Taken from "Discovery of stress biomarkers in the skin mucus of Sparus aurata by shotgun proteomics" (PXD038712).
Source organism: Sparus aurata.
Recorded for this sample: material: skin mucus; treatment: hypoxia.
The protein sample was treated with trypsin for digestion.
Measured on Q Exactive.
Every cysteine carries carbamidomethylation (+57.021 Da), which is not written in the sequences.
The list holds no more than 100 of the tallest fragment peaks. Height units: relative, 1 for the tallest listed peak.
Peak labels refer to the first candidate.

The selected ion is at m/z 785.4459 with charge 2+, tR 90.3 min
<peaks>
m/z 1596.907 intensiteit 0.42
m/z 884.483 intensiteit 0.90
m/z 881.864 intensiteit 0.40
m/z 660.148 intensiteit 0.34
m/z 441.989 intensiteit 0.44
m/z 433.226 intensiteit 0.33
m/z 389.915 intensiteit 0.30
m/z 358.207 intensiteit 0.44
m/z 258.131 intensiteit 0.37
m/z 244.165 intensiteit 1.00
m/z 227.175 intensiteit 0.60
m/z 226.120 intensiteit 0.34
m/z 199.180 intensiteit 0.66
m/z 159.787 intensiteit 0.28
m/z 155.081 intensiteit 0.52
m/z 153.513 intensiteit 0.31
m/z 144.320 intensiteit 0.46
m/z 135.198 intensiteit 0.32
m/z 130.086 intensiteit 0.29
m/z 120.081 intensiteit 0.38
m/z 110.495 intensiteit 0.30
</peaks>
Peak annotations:
mz,ion
130.086,y1-NH3
199.180,a2
227.175,b2
244.165,y2
884.483,y8
Sequences that fit:
1) LLGSTTIINADNIPK	low
Precursor neutral mass: 1568.877 Da